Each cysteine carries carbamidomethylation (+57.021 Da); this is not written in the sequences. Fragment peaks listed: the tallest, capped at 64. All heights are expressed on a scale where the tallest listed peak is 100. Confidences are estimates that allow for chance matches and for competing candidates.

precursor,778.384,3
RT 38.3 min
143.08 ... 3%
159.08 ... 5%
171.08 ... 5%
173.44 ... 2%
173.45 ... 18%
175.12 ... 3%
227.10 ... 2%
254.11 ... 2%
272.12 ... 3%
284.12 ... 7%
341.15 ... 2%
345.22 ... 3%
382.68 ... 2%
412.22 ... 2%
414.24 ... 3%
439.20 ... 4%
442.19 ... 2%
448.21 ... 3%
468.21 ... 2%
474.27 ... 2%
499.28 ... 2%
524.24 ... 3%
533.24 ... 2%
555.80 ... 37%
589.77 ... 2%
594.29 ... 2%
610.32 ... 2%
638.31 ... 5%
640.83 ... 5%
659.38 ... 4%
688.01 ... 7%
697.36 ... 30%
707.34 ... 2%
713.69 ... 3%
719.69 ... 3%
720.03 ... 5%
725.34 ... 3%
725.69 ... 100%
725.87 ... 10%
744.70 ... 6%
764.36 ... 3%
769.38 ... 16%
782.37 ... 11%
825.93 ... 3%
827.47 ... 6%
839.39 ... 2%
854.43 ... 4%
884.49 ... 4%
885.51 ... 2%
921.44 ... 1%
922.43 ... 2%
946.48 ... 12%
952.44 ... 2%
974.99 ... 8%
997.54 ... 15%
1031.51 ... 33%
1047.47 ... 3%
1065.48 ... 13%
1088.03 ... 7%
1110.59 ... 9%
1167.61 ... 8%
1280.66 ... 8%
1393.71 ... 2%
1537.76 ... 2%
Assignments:
internal GP(+15.99)-CO	143.08
b2	159.08
internal GP(+15.99)	171.08
y1	175.12
internal P(+15.99)P(+15.99)	227.10
b3-H2O	254.11
b3	272.12
internal GP(+15.99)P(+15.99)	284.12
internal GP(+15.99)P(+15.99)G	341.15
y3	345.22
y8++	414.24
b5	442.19
internal P(+15.99)P(+15.99)GPS	468.21
y4	474.27
y10++	499.28
y11++	555.80
y13++	640.83
y6	659.38
y22+++	688.01
y14++	697.36
y23+++	725.69
y15++	725.87
y24+++	744.70
y16++	769.38
y17++	825.93
y8	827.47
y18++	854.43
y9	884.49
b21-H2O++	921.44
b11-H2O	922.43
y20++	946.48
y21++	974.99
y10	997.54
y22++	1031.51
y23++	1088.03
y11	1110.59
y12	1167.61
y13	1280.66
y14	1393.71
y16	1537.76
Sequences that fit:
1. TGP(+15.99)P(+15.99)GPSGISGP(+15.99)P(+15.99)GP(+15.99)P(+15.99)GPAGKEGLR	fairly confident
Modified residues: oxidation on P3, oxidation on P4, oxidation on P12, oxidation on P13, oxidation on P15 and oxidation on P16
Share of listed intensity explained: 80%
Bonds covered: 20 of 24
Species: Homo sapiens
Precursor neutral mass: 2332.130 Da
Order taken from the database: P6-S7, P18-A19, G20-K21, G23-L24

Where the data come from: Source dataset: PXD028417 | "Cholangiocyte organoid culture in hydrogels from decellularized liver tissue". The sample under study is from Homo sapiens. The sample: run type: medium control; material: liver extracellular matrix hydrogel without cells; medium: human liver extracellular matrix hydrogel. The enzyme used for digestion was trypsin. Instrument: Orbitrap Fusion; fragmentation: HCD.